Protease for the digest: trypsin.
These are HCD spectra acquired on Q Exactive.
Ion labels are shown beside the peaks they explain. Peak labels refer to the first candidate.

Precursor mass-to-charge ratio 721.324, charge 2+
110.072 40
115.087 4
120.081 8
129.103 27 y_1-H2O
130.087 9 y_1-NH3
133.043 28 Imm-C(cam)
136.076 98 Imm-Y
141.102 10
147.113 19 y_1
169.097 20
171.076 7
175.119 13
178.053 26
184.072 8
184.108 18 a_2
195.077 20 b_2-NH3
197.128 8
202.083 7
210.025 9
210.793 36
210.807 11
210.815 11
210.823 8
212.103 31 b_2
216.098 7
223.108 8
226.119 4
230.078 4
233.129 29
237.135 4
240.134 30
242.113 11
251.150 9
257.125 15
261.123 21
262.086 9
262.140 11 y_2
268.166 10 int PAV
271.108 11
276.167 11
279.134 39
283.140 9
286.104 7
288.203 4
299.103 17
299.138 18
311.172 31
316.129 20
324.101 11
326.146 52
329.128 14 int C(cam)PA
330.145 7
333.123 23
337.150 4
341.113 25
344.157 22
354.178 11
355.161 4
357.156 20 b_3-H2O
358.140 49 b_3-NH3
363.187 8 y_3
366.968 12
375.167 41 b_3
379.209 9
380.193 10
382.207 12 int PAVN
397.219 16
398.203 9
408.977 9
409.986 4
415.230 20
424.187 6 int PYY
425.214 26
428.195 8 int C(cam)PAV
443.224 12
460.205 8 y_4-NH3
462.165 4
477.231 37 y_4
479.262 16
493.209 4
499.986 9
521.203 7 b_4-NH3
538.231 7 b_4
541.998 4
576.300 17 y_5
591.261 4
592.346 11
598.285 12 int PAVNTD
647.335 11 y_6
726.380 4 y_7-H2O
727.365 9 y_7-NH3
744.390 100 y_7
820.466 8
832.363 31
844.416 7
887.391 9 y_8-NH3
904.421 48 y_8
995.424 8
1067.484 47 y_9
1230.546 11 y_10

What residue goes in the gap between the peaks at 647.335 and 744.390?
The spacing of 97.055 matches proline (P), whose residue mass is 97.053.

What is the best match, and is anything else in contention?
NPYYC(cam)PAVNTDK
Certainty: 99%

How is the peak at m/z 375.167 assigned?
You are looking at b_3 at m/z 375.167, which corresponds to the first 3 residues (NPY), charge 1+.

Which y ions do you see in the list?
y1, y2, y3, y4, y5, y6, y7, y8, y9 and y10.

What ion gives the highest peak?
What appears at m/z 744.390 is y_7, namely the last 7 residues (PAVNTDK), charge 1+.

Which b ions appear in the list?
b2, b3 and b4.